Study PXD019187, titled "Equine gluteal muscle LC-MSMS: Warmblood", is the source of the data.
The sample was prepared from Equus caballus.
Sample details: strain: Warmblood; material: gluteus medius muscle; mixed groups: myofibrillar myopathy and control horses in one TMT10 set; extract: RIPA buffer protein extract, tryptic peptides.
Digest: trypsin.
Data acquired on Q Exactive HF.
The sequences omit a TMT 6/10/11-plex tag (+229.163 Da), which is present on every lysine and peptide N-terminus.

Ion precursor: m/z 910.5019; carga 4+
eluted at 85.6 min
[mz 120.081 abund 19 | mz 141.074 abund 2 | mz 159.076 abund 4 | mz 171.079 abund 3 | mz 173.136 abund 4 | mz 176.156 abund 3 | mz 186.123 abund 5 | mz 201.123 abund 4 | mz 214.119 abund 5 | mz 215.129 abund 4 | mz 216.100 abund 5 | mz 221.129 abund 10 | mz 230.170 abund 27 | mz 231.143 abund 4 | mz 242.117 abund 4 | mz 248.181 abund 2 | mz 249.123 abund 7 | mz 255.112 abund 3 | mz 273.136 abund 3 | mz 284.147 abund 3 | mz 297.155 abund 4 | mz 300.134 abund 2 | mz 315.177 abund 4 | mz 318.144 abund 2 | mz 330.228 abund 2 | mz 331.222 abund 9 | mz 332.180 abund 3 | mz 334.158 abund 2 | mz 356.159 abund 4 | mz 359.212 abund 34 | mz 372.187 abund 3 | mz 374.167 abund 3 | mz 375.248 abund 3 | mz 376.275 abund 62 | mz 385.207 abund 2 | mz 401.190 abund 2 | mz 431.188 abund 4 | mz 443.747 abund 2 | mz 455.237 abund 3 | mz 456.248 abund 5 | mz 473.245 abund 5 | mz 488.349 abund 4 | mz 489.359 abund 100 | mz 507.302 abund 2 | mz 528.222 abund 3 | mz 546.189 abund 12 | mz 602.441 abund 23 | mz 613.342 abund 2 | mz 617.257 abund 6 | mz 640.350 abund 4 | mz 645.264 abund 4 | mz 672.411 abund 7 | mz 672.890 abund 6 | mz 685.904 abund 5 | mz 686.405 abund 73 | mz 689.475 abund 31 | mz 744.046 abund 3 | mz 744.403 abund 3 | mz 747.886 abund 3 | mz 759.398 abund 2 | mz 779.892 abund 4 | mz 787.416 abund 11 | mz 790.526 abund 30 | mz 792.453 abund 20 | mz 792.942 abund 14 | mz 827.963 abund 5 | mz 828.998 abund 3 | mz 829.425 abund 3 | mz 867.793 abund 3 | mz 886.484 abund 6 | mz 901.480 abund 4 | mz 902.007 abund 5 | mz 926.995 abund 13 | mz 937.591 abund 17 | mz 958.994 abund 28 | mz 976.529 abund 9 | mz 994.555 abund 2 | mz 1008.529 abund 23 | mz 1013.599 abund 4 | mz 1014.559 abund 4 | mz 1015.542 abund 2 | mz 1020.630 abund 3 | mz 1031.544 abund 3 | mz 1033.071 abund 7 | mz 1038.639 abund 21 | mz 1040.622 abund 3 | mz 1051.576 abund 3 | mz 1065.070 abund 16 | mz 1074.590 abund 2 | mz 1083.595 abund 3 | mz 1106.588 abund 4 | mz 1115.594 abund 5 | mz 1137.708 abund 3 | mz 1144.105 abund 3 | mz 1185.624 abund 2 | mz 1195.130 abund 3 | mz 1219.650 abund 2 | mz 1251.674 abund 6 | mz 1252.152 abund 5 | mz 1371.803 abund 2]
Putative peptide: EPPSFVQKPDAM[Oxidation]DVLTGTNVTFTSIIK - 99%
Molecular formula: C156[13C]12H271N34[15N]3O49S; Matched intensity: 69%; Source protein: Titin (TTN, A0A5F5PKC5); Protein's organism: Equus caballus; Measured neutral mass: 3637.978 Da; Residues whose order the peaks leave open: P2-S4, Q7-K8, P9-A11, T18-N19
Annotated peaks: y1 = 376.28, y2 = 489.36, y3 = 602.44, y4 = 689.48, y5 = 790.53, y6 = 937.59, y7 = 1038.64, y8 = 1137.71, b1 = 359.21, b4 = 640.35, b5 = 787.42, b6 = 886.48, b8 = 1371.80, b8++ = 686.41, b11++ = 827.96, b12++ = 901.48, b13++ = 958.99, b14++ = 1008.53, b15++ = 1065.07, b16++ = 1115.59, b17++ = 1144.11, y7-H2O = 1020.63, b16-H2O++ = 1106.59, b18-H2O++ = 1185.62, int. TG = 159.08, int. NV-CO = 186.12, int. VT = 201.12, int. NV = 214.12, int. TF-CO = 221.13, int. TF = 249.12, int. GTNV = 372.19, int. TGTN = 374.17, int. PDAM[Oxidation]D = 546.19, imm F = 120.08, cleaved tag = 230.17